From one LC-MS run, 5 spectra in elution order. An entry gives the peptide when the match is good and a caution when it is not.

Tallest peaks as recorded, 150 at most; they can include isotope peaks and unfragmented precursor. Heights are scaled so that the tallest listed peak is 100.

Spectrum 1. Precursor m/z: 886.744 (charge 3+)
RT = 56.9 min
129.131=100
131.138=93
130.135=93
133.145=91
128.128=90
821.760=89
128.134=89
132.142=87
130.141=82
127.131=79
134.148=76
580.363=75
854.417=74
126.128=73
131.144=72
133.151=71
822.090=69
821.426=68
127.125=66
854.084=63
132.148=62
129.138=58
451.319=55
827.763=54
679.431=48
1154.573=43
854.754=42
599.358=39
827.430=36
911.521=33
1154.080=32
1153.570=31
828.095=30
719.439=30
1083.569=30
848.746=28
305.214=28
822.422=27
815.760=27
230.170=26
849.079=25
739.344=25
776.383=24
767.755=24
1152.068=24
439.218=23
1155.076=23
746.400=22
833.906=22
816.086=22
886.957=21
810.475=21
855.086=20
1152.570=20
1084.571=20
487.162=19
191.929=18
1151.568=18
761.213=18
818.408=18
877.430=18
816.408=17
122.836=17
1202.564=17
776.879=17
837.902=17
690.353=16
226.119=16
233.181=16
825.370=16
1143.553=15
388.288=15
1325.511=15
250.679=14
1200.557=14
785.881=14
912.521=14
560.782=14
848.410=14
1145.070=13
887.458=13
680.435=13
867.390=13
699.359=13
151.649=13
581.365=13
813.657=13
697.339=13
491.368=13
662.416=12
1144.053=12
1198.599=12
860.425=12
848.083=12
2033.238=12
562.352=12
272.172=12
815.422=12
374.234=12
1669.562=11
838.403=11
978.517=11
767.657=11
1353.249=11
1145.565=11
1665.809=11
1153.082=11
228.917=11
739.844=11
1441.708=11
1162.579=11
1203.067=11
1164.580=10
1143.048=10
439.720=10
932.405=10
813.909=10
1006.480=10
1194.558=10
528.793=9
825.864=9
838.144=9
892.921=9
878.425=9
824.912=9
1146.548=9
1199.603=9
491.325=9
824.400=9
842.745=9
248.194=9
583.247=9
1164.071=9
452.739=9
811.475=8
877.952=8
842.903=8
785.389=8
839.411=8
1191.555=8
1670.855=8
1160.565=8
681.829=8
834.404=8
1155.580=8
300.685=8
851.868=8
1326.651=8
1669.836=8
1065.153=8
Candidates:
1. (+304.21)-S(+79.97)RS(+79.97)PTPQNQDGDTMVEK(+304.21) [0.65]
2. (+304.21)-S(+79.97)RSPT(+79.97)PQNQDGDTMVEK(+304.21) [0.25]
3. (+304.21)-SRS(+79.97)PT(+79.97)PQNQDGDTMVEK(+304.21) [0.05]
The site of the modification is ambiguous.
Species: Mus musculus
Peak annotations (best match): 126.128: reporter ion | 127.125: reporter ion | 127.131: reporter ion | 128.128: reporter ion | 128.134: reporter ion | 129.131: reporter ion | 129.138: reporter ion | 130.135: reporter ion | 130.141: reporter ion | 131.138: reporter ion | 131.144: reporter ion | 132.142: reporter ion | 132.148: reporter ion | 133.145: reporter ion | 133.151: reporter ion | 134.148: reporter ion | 305.214: cleaved tag | 451.319: y(1) | 560.782: b(7)-H3PO4 2+ | 562.352: y(2)-H2O | 580.363: y(2) | 581.365: y(2) isotope | 583.247: internal PQNQD | 679.431: y(3) | 680.435: y(3) isotope | 681.829: b(9)-H3PO4 2+ | 697.339: b(3)-H3PO4 | 739.344: b(10)-H3PO4 2+ | 739.844: b(10)-H3PO4 2+ isotope | 810.475: y(4) | 811.475: y(4) isotope | 824.400: y(12)-H2O 2+ | 825.370: b(12)-H3PO4 2+ | 854.084: prec-H3PO4 3+ | 854.417: prec-H3PO4 3+ isotope | 854.754: prec-H3PO4 3+ 2nd isotope | 855.086: prec-H3PO4 3+ 3rd isotope | 911.521: y(5) | 912.521: y(5) isotope | 1083.569: y(7) | 1084.571: y(7) isotope | 1198.599: y(8) | 1199.603: y(8) isotope | 1326.651: y(9) | 1665.809: y(12)

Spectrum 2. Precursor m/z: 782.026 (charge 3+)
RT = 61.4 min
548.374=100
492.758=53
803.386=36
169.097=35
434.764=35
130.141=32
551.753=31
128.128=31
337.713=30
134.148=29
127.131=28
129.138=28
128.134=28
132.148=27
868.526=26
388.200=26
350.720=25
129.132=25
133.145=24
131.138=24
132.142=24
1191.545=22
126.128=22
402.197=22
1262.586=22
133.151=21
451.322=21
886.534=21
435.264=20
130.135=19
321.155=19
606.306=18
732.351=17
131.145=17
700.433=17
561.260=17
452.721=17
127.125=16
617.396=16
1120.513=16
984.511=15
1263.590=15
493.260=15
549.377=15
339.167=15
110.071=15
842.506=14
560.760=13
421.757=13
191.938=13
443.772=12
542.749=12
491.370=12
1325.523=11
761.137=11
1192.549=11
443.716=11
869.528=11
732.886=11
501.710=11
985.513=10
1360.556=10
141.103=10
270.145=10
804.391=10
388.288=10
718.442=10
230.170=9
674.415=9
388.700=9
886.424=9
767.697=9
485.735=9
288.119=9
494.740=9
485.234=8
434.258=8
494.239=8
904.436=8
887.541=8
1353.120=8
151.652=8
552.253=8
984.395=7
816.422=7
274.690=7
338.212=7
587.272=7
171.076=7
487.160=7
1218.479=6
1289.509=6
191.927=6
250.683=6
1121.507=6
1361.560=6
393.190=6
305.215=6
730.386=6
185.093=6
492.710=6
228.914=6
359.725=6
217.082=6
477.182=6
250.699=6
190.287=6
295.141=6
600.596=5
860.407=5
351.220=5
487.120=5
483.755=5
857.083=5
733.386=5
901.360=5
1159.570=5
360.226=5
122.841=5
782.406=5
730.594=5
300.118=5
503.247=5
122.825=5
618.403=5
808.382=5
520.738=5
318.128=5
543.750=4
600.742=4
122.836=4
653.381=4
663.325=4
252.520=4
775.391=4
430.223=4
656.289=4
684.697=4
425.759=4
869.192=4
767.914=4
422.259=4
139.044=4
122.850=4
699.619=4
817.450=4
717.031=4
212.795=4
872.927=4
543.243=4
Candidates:
1. (+304.21)-EGDGS(+79.97)ATTDAAPATS(+79.97)PK(+304.21) [0.95]
PTMs: a TMTpro tag on the N-terminus, phosphorylation on S5, phosphorylation on S15 and a TMTpro tag on K17
Bond coverage: 10 of 16
Species: Mus musculus
Peak annotations: 126.128: reporter ion | 127.125: reporter ion | 127.131: reporter ion | 128.128: reporter ion | 128.134: reporter ion | 129.132: reporter ion | 129.138: reporter ion | 130.135: reporter ion | 130.141: reporter ion | 131.138: reporter ion | 131.145: reporter ion | 132.142: reporter ion | 132.148: reporter ion | 133.145: reporter ion | 133.151: reporter ion | 134.148: reporter ion | 270.145: internal PAT | 274.690: y(2) 2+ | 288.119: internal TDA | 300.118: internal TTD-H2O | 305.215: cleaved tag | 318.128: internal TTD | 359.725: y(4)-H3PO4 2+ | 360.226: y(4)-H3PO4 2+ isotope | 434.258: b(1) | 443.772: y(6)-H3PO4 2+ | 451.322: y(1) | 483.755: y(6)-H2O 2+ | 492.758: y(6) 2+ | 493.260: y(6) 2+ isotope | 548.374: y(2) | 549.377: y(2) isotope | 606.306: b(3) | 617.396: y(3)-H3PO4 | 618.403: y(3)-H3PO4 isotope | 663.325: b(4) | 718.442: y(4)-H3PO4 | 732.351: b(5)-H3PO4 | 803.386: b(6)-H3PO4 | 804.391: b(6)-H3PO4 isotope | 816.422: y(4) | 886.534: y(6)-H3PO4 | 887.541: y(6)-H3PO4 isotope | 901.360: b(6) | 904.436: b(7)-H3PO4 | 984.395: b(7)-H2O | 984.511: y(6) | 985.513: y(6) isotope | 1120.513: b(9)-H3PO4 | 1121.507: b(9)-H3PO4 isotope | 1191.545: b(10)-H3PO4 | 1192.549: b(10)-H3PO4 isotope | 1218.479: b(9) | 1262.586: b(11)-H3PO4 | 1263.590: b(11)-H3PO4 isotope | 1289.509: b(10) | 1360.556: b(11) | 1361.560: b(11) isotope

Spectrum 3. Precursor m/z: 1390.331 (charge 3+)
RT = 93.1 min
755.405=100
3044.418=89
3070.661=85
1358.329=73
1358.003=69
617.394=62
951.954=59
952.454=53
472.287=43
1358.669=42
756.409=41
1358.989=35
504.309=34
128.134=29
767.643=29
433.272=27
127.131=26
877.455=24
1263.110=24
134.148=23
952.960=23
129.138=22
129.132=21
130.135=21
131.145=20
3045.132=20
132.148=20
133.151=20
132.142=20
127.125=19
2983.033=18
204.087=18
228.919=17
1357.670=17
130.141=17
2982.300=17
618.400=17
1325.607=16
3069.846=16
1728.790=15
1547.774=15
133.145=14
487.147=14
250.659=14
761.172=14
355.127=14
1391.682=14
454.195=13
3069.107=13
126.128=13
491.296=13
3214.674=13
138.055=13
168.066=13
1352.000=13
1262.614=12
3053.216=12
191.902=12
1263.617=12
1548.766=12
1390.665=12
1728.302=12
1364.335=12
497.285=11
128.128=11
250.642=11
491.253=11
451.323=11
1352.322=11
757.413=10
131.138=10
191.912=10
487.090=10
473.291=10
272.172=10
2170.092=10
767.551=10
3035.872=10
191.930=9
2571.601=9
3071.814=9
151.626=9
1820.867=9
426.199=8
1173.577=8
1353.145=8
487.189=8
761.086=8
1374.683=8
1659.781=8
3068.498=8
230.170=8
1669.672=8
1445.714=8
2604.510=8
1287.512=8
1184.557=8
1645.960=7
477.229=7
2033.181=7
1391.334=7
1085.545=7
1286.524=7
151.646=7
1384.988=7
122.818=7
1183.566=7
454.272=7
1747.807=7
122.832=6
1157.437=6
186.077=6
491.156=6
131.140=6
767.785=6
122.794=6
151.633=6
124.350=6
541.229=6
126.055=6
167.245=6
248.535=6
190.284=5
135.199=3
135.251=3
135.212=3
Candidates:
1. (+304.21)-QAIPESEAEDQERDPPSATVS(+79.97)PGPIPESDPADLSPR [0.70]
2. (+304.21)-QAIPESEAEDQERDPPS(+79.97)ATVSPGPIPESDPADLSPR [0.10]
3. (+304.21)-QAIPESEAEDQERDPPSAT(+79.97)VSPGPIPESDPADLSPR [0.05]
The site of the modification is ambiguous.
Species: Mus musculus
Peak annotations (best match): 126.128: reporter ion | 127.125: reporter ion | 127.131: reporter ion | 128.128: reporter ion | 128.134: reporter ion | 129.132: reporter ion | 129.138: reporter ion | 130.135: reporter ion | 130.141: reporter ion | 131.138: reporter ion | 131.140: reporter ion | 131.145: reporter ion | 132.142: reporter ion | 132.148: reporter ion | 133.145: reporter ion | 133.151: reporter ion | 134.148: reporter ion | 272.172: y(2) | 433.272: b(1) | 454.272: y(4)-H2O | 472.287: y(4) | 473.291: y(4) isotope | 504.309: b(2) | 617.394: b(3) | 618.400: b(3) isotope | 755.405: y(7) | 756.409: y(7) isotope | 757.413: y(7) 2nd isotope | 951.954: b(14) 2+ | 952.454: b(14) 2+ isotope | 952.960: b(14) 2+ 2nd isotope | 1183.566: y(11) | 1262.614: b(21)-H3PO4 2+ | 1263.110: b(21)-H3PO4 2+ isotope | 1263.617: b(21)-H3PO4 2+ 2nd isotope | 1325.607: y(25)-NH3 2+ | 1357.670: prec-H3PO4 3+ | 1358.003: prec-H3PO4 3+ isotope | 1358.329: prec-H3PO4 3+ 2nd isotope | 1358.669: prec-H3PO4 3+ 3rd isotope | 1374.683: b(10) | 1547.774: y(15) | 1548.766: y(15) isotope | 1747.807: b(30)-NH3 2+

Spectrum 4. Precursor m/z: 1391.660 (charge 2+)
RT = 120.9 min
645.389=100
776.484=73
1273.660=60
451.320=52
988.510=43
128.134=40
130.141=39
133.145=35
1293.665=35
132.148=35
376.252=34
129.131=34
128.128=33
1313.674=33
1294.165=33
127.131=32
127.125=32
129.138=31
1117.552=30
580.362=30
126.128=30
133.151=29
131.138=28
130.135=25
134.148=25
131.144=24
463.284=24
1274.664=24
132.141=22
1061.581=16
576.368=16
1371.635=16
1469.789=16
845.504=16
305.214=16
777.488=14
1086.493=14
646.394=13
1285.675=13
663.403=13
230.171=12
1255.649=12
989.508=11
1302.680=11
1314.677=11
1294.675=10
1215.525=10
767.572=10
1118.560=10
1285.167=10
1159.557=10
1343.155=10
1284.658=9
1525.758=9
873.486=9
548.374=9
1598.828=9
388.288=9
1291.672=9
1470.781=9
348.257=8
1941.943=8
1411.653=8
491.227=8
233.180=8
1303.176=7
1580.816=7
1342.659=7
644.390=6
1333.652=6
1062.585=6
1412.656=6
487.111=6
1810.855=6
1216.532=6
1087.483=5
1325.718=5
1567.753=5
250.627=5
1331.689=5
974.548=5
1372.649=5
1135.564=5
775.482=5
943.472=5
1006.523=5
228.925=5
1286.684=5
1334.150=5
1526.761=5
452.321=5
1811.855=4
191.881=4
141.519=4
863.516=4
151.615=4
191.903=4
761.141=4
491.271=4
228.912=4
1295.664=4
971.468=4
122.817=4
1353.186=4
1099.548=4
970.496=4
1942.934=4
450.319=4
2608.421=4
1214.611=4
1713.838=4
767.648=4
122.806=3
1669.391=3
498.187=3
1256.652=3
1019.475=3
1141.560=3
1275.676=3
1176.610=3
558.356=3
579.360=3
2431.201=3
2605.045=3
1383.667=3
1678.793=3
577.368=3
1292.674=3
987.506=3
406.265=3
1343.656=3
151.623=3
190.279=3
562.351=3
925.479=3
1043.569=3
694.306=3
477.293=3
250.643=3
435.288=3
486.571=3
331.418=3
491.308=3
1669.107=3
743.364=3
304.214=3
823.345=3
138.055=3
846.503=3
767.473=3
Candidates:
1. (+304.21)-ASLS(+79.97)PMDEPVPDSES(+79.97)PVEK(+304.21) [0.90]
PTMs: a TMTpro tag on the N-terminus, phosphorylation on S4, phosphorylation on S15 and a TMTpro tag on K19
Bond coverage: 12 of 18
Species: Mus musculus
Peak annotations: 126.128: reporter ion | 127.125: reporter ion | 127.131: reporter ion | 128.128: reporter ion | 128.134: reporter ion | 129.131: reporter ion | 129.138: reporter ion | 130.135: reporter ion | 130.141: reporter ion | 131.138: reporter ion | 131.144: reporter ion | 132.141: reporter ion | 132.148: reporter ion | 133.145: reporter ion | 133.151: reporter ion | 134.148: reporter ion | 305.214: cleaved tag | 348.257: a(1) | 376.252: b(1) | 435.288: a(2) | 451.320: y(1) | 452.321: y(1) isotope | 463.284: b(2) | 548.374: a(3) | 558.356: b(3)-H2O | 562.351: y(2)-H2O | 576.368: b(3) | 577.368: b(3) isotope | 580.362: y(2) | 645.389: b(4)-H3PO4 | 646.394: b(4)-H3PO4 isotope | 743.364: b(4) | 776.484: y(4) | 777.488: y(4) isotope | 845.504: y(5)-H3PO4 | 846.503: y(5)-H3PO4 isotope | 873.486: b(6)-H3PO4 | 925.479: y(5)-H2O | 971.468: b(6) | 974.548: y(6)-H3PO4 | 988.510: b(7)-H3PO4 | 989.508: b(7)-H3PO4 isotope | 1061.581: y(7)-H3PO4 | 1062.585: y(7)-H3PO4 isotope | 1086.493: b(7) | 1117.552: b(8)-H3PO4 | 1118.560: b(8)-H3PO4 isotope | 1159.557: y(7) | 1176.610: y(8)-H3PO4 | 1214.611: b(9)-H3PO4 | 1215.525: b(8) | 1216.532: b(8) isotope | 1273.660: y(9)-H3PO4 | 1274.664: y(9)-H3PO4 isotope | 1275.676: y(9)-H3PO4 2nd isotope | 1313.674: b(10)-H3PO4 | 1314.677: b(10)-H3PO4 isotope | 1342.659: prec-H3PO4 2+ | 1343.155: prec-H3PO4 2+ isotope | 1343.656: prec-H3PO4 2+ 2nd isotope | 1371.635: y(9) | 1372.649: y(9) isotope | 1411.653: b(10) | 1412.656: b(10) isotope | 1469.789: y(11)-H3PO4 | 1470.781: y(11)-H3PO4 isotope | 1525.758: b(12)-H3PO4 | 1526.761: b(12)-H3PO4 isotope | 1567.753: y(11) | 1598.828: y(12)-H3PO4 | 1678.793: y(12)-H2O | 1713.838: y(13)-H3PO4 | 1941.943: y(15)-H3PO4 | 1942.934: y(15)-H3PO4 isotope

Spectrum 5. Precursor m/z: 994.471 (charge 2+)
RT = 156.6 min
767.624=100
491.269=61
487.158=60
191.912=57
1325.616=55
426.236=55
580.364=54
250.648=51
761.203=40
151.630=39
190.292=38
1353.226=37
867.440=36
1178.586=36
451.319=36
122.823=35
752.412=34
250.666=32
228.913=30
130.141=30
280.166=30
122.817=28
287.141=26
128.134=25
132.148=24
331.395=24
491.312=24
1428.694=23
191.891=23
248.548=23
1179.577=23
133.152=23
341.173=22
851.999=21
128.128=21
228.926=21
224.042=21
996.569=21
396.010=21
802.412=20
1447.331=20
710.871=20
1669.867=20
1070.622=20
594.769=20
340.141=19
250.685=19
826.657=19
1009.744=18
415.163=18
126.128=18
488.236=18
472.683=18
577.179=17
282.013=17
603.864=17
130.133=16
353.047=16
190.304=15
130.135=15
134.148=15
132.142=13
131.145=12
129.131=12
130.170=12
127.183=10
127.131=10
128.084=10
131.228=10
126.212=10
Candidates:
1. (+42.01)-MLPSLQES(+79.97)LDGDEK(+304.21) [0.85]
2. none of these [0.15]
PTMs: acetylation on the N-terminus, phosphorylation on S8 and a TMTpro tag on K14
Bond coverage: 5 of 13
Peak annotations: 126.128: reporter ion | 127.131: reporter ion | 128.128: reporter ion | 128.134: reporter ion | 129.131: reporter ion | 130.133: reporter ion | 130.135: reporter ion | 130.141: reporter ion | 131.145: reporter ion | 132.142: reporter ion | 132.148: reporter ion | 133.152: reporter ion | 134.148: reporter ion | 287.141: b(2) | 451.319: y(1) | 580.364: y(2) | 752.412: y(4) | 802.412: y(12)-H3PO4 2+ | 867.440: y(5) | 1178.586: y(8)-H3PO4

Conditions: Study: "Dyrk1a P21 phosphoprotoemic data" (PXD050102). The sample was prepared from Mus musculus. Experimental condition: material: whole brain; time: postnatal day 21; extract: phosphopeptide immunoaffinity enrichment. Digestion enzyme: trypsin. Which instrument and fragmentation? Orbitrap Fusion and HCD.